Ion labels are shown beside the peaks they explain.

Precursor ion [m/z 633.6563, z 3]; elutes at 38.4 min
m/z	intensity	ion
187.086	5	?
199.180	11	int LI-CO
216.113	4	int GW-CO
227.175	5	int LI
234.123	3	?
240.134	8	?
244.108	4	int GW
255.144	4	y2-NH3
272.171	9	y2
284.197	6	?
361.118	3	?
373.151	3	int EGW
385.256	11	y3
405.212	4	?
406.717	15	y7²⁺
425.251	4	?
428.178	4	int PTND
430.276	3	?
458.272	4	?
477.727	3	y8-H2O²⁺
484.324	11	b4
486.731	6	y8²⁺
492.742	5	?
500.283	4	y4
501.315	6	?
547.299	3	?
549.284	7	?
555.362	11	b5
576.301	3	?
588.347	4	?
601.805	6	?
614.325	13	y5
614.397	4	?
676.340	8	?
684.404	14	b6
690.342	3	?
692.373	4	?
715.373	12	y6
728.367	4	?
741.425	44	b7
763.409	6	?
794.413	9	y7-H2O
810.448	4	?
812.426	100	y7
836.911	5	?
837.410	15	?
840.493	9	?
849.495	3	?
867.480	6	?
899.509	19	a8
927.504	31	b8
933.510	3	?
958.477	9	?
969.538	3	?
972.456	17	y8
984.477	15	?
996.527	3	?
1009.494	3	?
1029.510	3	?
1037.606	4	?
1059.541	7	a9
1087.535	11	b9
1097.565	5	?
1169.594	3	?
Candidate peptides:
1. RTLIAEGWC[Carbamidomethyl]PTNDLPR: 99%
Mods: carbamidomethylation on C9; Error: +0.1 ppm; Intensity explained: 66%; Backbone bonds with an ion: 11 of 15; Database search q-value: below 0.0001; Taxon: Chaetomium thermophilum; Observed mass: 1897.947 Da; Stretches of unproven order: R1-I4, P15-R16
Likely interfering peptide: GLLFFNEKGDK, 2+, precursor 634.34. Ions: 284.197 is b3, 576.301 is y5, 690.342 is y6, 692.373 is b6, 837.410 is y7, 984.477 is y8, 1097.565 is y9

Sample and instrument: Taxonomy: Thermochaetoides thermophila. Conditions of this sample: material: purified mitochondrial complex I. The proteins underwent trypsin digestion. Fragmentation by HCD; spectra measured on Orbitrap Fusion Lumos.